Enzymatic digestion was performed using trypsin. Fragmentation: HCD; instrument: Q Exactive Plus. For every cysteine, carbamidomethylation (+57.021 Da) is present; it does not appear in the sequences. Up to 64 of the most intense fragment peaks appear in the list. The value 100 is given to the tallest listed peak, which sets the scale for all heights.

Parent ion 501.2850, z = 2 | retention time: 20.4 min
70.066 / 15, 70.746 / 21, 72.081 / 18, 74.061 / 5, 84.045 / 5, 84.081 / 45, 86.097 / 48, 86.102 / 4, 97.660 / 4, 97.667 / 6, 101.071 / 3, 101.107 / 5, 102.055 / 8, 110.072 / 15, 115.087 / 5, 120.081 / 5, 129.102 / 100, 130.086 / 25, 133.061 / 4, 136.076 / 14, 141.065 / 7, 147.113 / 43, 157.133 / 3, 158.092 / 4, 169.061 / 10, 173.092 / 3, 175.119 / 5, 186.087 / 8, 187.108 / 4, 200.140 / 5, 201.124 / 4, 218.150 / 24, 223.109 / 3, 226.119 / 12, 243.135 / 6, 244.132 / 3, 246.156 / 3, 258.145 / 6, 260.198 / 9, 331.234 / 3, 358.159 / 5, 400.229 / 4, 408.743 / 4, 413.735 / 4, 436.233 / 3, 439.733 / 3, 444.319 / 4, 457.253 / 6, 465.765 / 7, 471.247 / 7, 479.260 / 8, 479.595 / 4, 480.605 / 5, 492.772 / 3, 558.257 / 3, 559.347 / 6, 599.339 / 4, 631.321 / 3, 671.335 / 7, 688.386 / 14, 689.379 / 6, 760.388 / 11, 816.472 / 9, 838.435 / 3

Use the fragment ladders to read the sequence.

At charge 2+, a precursor m/z of 501.2850 gives a neutral mass of 1000.555 Da.

The y series is read from the C-terminus and starts from water plus a proton (19.018):
y1 147.113: +128.095 = K
y2 218.150: +71.037 = A
y3 331.234: +113.084 = L/I
y4 444.319: +113.085 = L/I
y5 559.347: +115.028 = D
y6 688.386: +129.039 = possibly E
Delta (MH+ - last y): 313.18 = an open gap

Start at 1.007 (a proton) and follow the b series from the N-terminus:
b2 186.087: +185.080 = a mass that would fit A + N, or G + Q
b(n) 558.257: +372.170 = possibly W + W
b(n) 671.335: +113.078 = L/I
From the final b ion to the full peptide (MH+, water subtracted): 312.22 = possibly R + R

From b 186.087, y 688.386 and the neutral mass: 128.10 = K

From these steps alone: [185.080 Da]K[129.039 Da]DLLAK. Mass does not tell L from I, so L stands for either.

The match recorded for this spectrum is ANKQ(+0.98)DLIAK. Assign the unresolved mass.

185.080 = AN (calculated 185.080)
129.039 = Q(+0.98) (calculated 129.043)
The peptide's calculated mass is 1000.555 Da.

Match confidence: 99%
Labelled peaks: 129.102 (y1-18); 86.097 (L/I immonium); 84.081 (K-17 immonium); 147.113 (y1); 130.086 (y1-17); 218.150 (y2); 688.386 (y6); 169.061 (b2-17); 186.087 (b2); 465.765 (y8^2); 471.247 (int(Q(+0.98)DLI)); 671.335 (b6); 457.253 (y8-17^2); 559.347 (y5); 200.140 (y2-18); 358.159 (int(Q(+0.98)DL)); 101.107 (K immonium); 408.743 (y7^2); 201.124 (y2-17); 400.229 (y7-17^2); 444.319 (y4); 158.092 (a2); 492.772 (parent-17^2); 331.234 (y3); 558.257 (b5); 838.435 (b8-17)